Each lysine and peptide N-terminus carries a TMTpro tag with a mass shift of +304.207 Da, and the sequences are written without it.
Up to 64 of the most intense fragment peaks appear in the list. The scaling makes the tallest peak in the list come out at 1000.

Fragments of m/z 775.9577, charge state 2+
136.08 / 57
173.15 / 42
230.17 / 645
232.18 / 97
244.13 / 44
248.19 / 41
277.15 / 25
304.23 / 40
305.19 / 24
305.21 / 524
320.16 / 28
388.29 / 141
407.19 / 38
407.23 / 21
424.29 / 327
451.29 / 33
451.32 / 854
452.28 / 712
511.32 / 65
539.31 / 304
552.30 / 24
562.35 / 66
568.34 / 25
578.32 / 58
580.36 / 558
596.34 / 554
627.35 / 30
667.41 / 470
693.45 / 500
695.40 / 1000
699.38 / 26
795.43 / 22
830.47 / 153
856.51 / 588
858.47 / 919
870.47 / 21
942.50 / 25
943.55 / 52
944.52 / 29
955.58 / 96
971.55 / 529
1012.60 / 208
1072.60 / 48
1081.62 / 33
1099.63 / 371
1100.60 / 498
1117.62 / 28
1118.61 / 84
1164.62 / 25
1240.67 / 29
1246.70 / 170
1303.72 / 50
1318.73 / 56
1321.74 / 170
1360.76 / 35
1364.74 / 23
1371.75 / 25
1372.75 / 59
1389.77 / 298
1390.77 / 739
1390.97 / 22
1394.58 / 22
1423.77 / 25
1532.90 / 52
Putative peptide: FSGVYLEK
Estimated confidence: 99%
Modified residues: only the fixed ones; Elemental formula: C61[13C]14H117N11[15N]4O19; Explained intensity: 75%; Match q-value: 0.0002; Protein: Indolethylamine N-methyltransferase (Inmt, P40936); Taxon: Mus musculus; Measured neutral mass: 1549.901 Da; Stretches of unproven order: none
Annotated peaks: 451.32 is y1, 580.36 is y2, 693.45 is y3, 856.51 is y4, 955.58 is y5, 1012.60 is y6, 1099.63 is y7, 452.28 is b1, 539.31 is b2, 596.34 is b3, 695.40 is b4, 858.47 is b5, 971.55 is b6, 1100.60 is b7, 562.35 is y2-H2O, 1081.62 is y7-H2O, 578.32 is b3-H2O, 424.29 is a1, 511.32 is a2, 568.34 is a3, 667.41 is a4, 830.47 is a5, 943.55 is a6, 1072.60 is a7, 244.13 is SGV internal, 277.15 is YL internal, 320.16 is GVY internal, 407.19 is SGVY internal, 136.08 is imm. Y, 305.21 is intact tag

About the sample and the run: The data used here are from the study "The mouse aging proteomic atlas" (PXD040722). The analysed material came from Mus musculus. Digestion of the proteins employed trypsin. Instrument = Orbitrap Fusion Lumos.